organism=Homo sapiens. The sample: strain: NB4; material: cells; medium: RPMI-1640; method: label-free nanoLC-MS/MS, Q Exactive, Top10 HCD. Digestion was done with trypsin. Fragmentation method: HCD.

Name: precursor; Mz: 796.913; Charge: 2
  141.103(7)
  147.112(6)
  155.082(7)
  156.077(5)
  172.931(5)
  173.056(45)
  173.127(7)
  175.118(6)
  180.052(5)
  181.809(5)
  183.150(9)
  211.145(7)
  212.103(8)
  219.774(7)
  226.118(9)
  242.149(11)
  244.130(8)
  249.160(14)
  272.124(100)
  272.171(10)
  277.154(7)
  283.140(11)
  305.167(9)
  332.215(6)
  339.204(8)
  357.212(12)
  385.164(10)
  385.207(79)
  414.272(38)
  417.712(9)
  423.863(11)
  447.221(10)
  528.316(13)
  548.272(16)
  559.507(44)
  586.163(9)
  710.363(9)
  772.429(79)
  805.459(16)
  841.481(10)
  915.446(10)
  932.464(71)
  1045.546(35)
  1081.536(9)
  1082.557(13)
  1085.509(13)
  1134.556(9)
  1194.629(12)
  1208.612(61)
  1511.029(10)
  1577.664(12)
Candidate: [Carbamyl]-EVIYIC[Carbamidomethyl]PFNGPIK (0.99)
Modified residues: carbamylation on the N-terminus and carbamidomethylation on C6
Molecular formula: C74H113N17O20S
Theoretical neutral mass: 1591.8069 Da
Intensity explained: 66%
Bond coverage: 9 of 12
From protein: Myotubularin (MTM1, Q13496)
Taxon: Homo sapiens
Labelled peaks:
147.11  y1
155.08  int GP
173.06  b1
183.15  int PI-CO
211.15  int PI
244.13  a2
249.16  int IY-CO
272.12  b2
277.15  int IY
357.21  a3
385.21  b3
414.27  y4
528.32  y5
548.27  b4
772.43  y7
915.45  y8-NH3
932.46  y8
1045.55  y9
1208.61  y10